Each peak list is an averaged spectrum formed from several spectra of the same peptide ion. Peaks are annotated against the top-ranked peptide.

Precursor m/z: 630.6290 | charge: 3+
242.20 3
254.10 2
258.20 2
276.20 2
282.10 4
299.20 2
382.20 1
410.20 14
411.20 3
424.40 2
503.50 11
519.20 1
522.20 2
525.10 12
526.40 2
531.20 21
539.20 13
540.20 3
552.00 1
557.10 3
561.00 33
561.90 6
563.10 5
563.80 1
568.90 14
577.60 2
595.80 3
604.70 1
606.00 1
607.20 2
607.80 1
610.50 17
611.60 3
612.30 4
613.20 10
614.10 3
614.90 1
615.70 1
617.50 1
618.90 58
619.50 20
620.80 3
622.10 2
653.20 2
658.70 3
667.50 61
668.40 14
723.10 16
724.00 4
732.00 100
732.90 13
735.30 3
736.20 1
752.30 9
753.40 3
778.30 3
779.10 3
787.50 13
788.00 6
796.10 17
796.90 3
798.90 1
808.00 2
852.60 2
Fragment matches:
282.10	b3-H2O
410.20	b4-H2O
503.50	y9 2+
531.20	y14 3+
539.20	b5-H2O
561.00	y10 2+
568.90	y15 3+
610.50	y11 2+
667.50	y12 2+
732.00	y13 2+
752.30	b7-H2O
796.10	y14 2+
808.00	b15 2+
852.60	y15 2+
Hits:
1. EGLQENVDGTENAKEEK [very strong]
Modified residues: none | Elemental formula: C76H124N22O34 | Intensity explained: 55% | Bond coverage: 8 of 16 | Residues the ladder does not order: E1-G2, G9-E15, E16-K17

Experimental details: Sample species: Rattus norvegicus. Dissociation method: CID. Fragments were measured at unit resolution, so match them within 0.5 m/z.